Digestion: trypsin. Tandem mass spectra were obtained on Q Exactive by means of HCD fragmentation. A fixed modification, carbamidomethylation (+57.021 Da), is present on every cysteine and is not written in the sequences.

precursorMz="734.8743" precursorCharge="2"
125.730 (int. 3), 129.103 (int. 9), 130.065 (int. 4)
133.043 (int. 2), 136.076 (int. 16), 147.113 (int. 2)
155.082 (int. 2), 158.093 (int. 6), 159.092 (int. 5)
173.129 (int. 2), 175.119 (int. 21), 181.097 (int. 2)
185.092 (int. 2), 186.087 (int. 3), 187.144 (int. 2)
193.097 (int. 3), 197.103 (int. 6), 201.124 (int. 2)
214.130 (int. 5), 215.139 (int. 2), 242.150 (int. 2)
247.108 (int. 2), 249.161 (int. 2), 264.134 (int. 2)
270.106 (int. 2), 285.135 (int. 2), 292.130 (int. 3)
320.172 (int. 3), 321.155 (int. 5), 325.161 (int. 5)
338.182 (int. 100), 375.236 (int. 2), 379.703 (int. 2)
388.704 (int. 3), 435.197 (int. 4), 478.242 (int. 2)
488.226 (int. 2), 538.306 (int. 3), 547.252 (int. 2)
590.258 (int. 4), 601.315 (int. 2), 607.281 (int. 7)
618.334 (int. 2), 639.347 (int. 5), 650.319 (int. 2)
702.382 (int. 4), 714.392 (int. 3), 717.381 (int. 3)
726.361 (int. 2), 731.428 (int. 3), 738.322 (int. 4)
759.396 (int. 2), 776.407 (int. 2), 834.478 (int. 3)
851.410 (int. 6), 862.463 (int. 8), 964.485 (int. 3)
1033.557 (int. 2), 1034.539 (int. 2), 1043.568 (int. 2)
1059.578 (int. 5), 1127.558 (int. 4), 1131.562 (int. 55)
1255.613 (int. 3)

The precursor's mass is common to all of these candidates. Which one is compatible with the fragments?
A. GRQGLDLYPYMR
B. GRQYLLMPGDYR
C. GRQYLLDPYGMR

B. b and y ions matched to peaks: 4 for A, 13 for B and 9 for C.

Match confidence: 99%
Fragment assignments:
338.182: y2+
1131.562: b10+
175.119: y1+
136.076: Y immonium
862.463: b7+
607.281: y5+
158.093: y1-NH3+
197.103: b2-NH3+
851.410: y7+
325.161: b3-NH3+
321.155: y2-NH3+
214.130: b2+
738.322: y6+
590.258: y5-NH3+
435.197: y3-H2O+
1127.558: y9+
731.428: b6+
964.485: y8+
714.392: b6-NH3+
1255.613: y10+
292.130: int. QY
320.172: y2-H2O+
601.315: b5-NH3+
488.226: b4-NH3+
726.361: parent-NH3++
618.334: b5+
155.082: int. PG
264.134: int. QY-CO